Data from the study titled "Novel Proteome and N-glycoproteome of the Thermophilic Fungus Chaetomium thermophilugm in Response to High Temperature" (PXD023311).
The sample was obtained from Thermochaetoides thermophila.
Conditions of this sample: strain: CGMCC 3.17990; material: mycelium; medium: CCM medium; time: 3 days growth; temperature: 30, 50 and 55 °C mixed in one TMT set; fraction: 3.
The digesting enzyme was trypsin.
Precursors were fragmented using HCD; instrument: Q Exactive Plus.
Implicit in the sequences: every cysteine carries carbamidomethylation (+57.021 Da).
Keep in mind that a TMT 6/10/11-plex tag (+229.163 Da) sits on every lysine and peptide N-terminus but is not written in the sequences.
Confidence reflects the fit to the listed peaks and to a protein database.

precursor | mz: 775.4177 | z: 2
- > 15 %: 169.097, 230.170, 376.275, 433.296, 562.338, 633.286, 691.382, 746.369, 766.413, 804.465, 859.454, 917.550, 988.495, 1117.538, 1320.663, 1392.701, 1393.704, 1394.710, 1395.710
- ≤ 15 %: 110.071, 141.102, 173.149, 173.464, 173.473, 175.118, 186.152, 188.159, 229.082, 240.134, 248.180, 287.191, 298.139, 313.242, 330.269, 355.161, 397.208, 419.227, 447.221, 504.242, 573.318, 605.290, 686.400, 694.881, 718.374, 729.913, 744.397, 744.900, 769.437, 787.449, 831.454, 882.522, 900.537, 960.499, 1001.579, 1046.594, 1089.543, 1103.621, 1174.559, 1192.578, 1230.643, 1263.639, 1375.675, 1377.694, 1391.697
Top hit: GCGEILEEGK 99%
PTMs: only the fixed ones; Formula: C60[13C]8H114N14[15N]2O22S; Monoisotopic mass: 1548.8223 Da; Bonds covered: 9 of 9; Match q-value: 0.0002; Precursor neutral mass: 1548.821 Da; Order not fixed by the main ion series: none
Interpreted peaks: 230.17 = whole tag; 287.19 = b(1); 376.28 = y(1); 419.23 = a(2); 433.30 = y(2); 447.22 = b(2); 504.24 = b(3); 562.34 = y(3); 605.29 = a(4); 633.29 = b(4); 691.38 = y(4); 718.37 = a(5); 746.37 = b(5); 766.41 = p-18^2; 804.47 = y(5); 831.45 = a(6); 859.45 = b(6); 917.55 = y(6); 960.50 = a(7); 988.50 = b(7); 1046.59 = y(7); 1089.54 = a(8); 1103.62 = y(8); 1117.54 = b(8); 1174.56 = b(9); 1263.64 = y(9)